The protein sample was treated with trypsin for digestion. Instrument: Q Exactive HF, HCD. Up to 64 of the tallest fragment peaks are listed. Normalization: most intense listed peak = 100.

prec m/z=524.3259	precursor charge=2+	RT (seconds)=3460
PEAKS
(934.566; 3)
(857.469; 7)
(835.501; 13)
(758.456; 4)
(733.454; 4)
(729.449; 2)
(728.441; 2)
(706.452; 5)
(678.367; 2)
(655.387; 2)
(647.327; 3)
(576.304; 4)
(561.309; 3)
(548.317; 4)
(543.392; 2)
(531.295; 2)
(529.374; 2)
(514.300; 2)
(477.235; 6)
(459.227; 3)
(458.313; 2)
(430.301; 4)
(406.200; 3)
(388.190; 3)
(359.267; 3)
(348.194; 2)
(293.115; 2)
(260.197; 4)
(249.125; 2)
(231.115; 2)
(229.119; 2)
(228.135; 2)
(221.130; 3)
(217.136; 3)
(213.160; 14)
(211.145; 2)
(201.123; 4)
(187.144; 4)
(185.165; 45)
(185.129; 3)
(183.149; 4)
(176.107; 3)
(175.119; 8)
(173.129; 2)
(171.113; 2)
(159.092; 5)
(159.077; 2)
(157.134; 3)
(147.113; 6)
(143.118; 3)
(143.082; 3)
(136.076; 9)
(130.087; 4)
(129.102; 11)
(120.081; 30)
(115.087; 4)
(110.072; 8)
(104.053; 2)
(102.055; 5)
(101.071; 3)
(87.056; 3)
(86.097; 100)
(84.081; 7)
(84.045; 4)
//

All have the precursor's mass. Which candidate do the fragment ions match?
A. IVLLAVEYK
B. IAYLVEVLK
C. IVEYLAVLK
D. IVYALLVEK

C, namely IVEYLAVLK.

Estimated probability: 99%
Labelled peaks:
- 147.113: y1
- 260.197: y2
- 359.267: y3
- 430.301: y4
- 543.392: y5
- 706.452: y6
- 835.501: y7
- 934.566: y8
- 213.160: b2
- 129.102: y1-H2O
- 130.087: y1-NH3
- 185.165: a2
- 143.118: AV-CO internal
- 157.134: LA-CO internal
- 171.113: AV internal
- 185.129: LA internal
- 201.123: VE-CO internal
- 229.119: VE internal
- 293.115: EY internal
- 348.194: YLA internal
- 388.190: EYL-H2O internal
- 406.200: EYL internal
- 477.235: EYLA internal
- 84.045: immonium E-H2O
- 84.081: immonium K-NH3
- 86.097: immonium L/I
- 102.055: immonium E
- 136.076: immonium Y